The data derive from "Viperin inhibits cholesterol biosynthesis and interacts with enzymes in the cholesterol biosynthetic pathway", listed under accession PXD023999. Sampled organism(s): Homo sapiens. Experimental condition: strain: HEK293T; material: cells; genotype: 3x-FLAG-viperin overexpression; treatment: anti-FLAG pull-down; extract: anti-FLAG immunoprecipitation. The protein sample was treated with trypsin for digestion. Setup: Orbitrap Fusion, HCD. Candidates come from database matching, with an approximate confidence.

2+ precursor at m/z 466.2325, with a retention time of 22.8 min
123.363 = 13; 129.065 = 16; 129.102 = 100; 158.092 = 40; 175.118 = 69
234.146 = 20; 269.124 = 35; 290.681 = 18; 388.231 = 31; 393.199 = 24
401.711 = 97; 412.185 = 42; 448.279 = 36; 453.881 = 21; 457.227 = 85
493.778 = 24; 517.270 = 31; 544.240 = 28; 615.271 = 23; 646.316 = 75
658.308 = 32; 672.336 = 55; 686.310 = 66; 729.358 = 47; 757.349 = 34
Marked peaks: 175.118 [y1], 388.231 [y4], 517.270 [y5], 646.316 [y6], 401.711 [y7 2+], 544.240 [b4], 615.271 [b5], 686.310 [b6], 757.349 [b7], 158.092 [y1-NH3], 393.199 [y7-NH3 2+], 269.124 [b2-NH3], 457.227 [parent-H2O 2+]
Candidate peptides:
1. EREEAAAR (99%)
Modified residues: none; Monoisotopic mass: 930.4519 Da; Mass error: -1.6 ppm; Bonds covered: 7 of 7; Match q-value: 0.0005; Protein: Bromodomain adjacent to zinc finger domain protein 1A (BAZ1A, Q9NRL2); Residues the ladder does not order: none